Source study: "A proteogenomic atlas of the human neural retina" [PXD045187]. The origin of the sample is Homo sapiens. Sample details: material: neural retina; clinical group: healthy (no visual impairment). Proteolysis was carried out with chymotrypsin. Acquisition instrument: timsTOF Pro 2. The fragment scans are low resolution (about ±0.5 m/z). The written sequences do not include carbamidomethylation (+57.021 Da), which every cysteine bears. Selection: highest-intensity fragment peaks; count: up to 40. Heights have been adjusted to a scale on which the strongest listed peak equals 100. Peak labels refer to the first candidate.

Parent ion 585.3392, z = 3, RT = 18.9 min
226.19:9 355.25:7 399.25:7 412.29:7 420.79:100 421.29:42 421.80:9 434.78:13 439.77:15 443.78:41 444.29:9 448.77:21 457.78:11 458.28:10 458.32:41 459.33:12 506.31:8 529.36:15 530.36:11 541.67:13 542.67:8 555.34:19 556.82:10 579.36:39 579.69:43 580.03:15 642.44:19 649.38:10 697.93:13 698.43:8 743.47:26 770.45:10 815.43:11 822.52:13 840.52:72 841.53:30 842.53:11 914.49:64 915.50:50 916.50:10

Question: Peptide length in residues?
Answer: 17 residues in total.

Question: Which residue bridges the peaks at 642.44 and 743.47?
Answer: Gap: 101.03 | Match: threonine (T) | Residue mass: 101.05

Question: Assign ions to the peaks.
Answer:
- y8++, 420.79
- y8, 840.52
- b9, 914.49
- precursor-H2O+++, 579.69
- y4, 458.32
- y8 M+1, 841.53
- y7, 743.47
- b9-H2O++, 448.77
- y6, 642.44
- y5, 529.36
- b16+++, 541.67
- y8-H2O, 822.52
- y4 M+1, 459.33
- b9++, 457.78
- b8, 815.43
- b11++, 556.82
- b10++, 506.31
- b8-H2O++, 399.25

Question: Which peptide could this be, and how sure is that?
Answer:
1. GSSKPKETVPTLAPKTL, high

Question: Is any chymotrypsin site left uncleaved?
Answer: Number missed: 1, directly after L12.